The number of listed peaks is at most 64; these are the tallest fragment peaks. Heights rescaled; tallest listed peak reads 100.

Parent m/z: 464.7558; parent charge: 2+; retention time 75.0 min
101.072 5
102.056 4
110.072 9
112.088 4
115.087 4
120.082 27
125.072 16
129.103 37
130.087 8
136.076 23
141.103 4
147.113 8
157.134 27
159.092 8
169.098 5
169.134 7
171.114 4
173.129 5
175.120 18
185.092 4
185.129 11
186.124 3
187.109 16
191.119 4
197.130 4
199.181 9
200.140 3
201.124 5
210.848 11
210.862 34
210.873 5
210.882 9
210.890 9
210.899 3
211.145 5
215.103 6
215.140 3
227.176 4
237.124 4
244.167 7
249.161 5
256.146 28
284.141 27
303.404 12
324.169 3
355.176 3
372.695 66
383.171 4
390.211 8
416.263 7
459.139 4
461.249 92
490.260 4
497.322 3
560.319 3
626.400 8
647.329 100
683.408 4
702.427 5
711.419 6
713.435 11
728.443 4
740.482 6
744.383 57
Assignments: y(1) (175.12), y(3) (390.21), y(4) (461.25), y(5) (647.33), y(5)++ (324.17), y(6) (744.38), y(6)++ (372.70), b(2) (185.13), a(2) (157.13), int AP-CO (141.10), int AP (169.10), int PW-CO (256.15), int PW (284.14), int APW (355.18), imm R-NH3 (112.09), imm W (159.09)
Candidates, best first:
  LAPWANTR, 0.98
Chemical formula: C42H65N13O11
Monoisotopic mass: 927.4926 Da
Error: +4.7 ppm
Matched intensity: 54%
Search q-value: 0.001
Protein: DnaJ homolog subfamily B member 9 (Dmel\CG7133, Q9VNW1)
Protein positions: 177-184
Species: Drosophila melanogaster
Neutral mass: 927.497 Da

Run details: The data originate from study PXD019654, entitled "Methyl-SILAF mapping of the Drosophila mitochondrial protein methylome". The analysed material came from Drosophila melanogaster. The study maps mitochondrial protein methylation in Drosophila larvae using stable isotope labelling of amino acids in flies (methyl-SILAF) on holidic food. These runs appear to test whether folate species contribute methyl groups to proteins: larvae were fed heavy-labelled serine and total lysates were compared with a background run. Protein cleavage by trypsin. Peptides were fragmented with HCD.